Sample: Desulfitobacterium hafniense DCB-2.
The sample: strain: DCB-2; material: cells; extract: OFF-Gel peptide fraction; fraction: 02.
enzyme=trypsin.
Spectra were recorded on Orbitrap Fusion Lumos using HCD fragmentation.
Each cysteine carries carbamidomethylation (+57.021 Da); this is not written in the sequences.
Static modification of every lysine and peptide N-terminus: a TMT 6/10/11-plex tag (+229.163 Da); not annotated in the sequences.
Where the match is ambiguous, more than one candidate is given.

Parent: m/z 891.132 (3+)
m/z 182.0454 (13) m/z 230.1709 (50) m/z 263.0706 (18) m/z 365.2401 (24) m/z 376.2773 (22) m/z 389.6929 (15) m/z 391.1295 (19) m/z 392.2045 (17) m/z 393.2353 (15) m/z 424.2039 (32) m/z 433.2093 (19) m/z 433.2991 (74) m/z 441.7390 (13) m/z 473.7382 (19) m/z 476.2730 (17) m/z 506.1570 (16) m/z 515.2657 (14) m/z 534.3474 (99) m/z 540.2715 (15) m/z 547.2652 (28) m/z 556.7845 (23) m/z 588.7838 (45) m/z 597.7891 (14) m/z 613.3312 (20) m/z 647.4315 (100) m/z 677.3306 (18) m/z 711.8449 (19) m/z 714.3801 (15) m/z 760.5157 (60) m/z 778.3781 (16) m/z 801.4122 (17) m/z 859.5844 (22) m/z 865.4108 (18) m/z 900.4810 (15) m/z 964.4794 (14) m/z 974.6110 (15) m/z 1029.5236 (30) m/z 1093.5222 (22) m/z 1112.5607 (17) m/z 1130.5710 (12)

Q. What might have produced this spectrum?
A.
1. YM(ox)HTSVETIDM(ox)QDVILTGK | 0.99

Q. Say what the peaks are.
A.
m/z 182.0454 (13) [unknown] m/z 230.1709 (50) [intact tag] m/z 263.0706 (18) [int DM(ox)] m/z 365.2401 (24) [a(1)] m/z 376.2773 (22) [y(1)] m/z 389.6929 (15) [b(4)²⁺] m/z 391.1295 (19) [int DM(ox)Q] m/z 392.2045 (17) [unknown] m/z 393.2353 (15) [b(1)] m/z 424.2039 (32) [b(5)-H2O²⁺] m/z 433.2093 (19) [b(5)²⁺] m/z 433.2991 (74) [y(2)] m/z 441.7390 (13) [unknown] m/z 473.7382 (19) [b(6)-H2O²⁺] m/z 476.2730 (17) [b(2)-CH4SO] m/z 506.1570 (16) [int DM(ox)QD] m/z 515.2657 (14) [unknown] m/z 534.3474 (99) [y(3)] m/z 540.2715 (15) [b(2)] m/z 547.2652 (28) [b(7)²⁺] m/z 556.7845 (23) [unknown] m/z 588.7838 (45) [b(8)-H2O²⁺] m/z 597.7891 (14) [b(8)²⁺] m/z 613.3312 (20) [b(3)-CH4SO] m/z 647.4315 (100) [y(4)] m/z 677.3306 (18) [b(3)] m/z 711.8449 (19) [b(10)²⁺] m/z 714.3801 (15) [b(4)-CH4SO] m/z 760.5157 (60) [y(5)] m/z 778.3781 (16) [b(4)] m/z 801.4122 (17) [b(5)-CH4SO] m/z 859.5844 (22) [y(6)] m/z 865.4108 (18) [b(5)] m/z 900.4810 (15) [b(6)-CH4SO] m/z 964.4794 (14) [b(6)] m/z 974.6110 (15) [y(7)] m/z 1029.5236 (30) [b(7)-CH4SO] m/z 1093.5222 (22) [b(7)] m/z 1112.5607 (17) [unknown] m/z 1130.5710 (12) [b(8)-CH4SO]

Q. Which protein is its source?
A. Peptidase M42 family protein (Dhaf_2768, B8FX73), residues 316 to 334.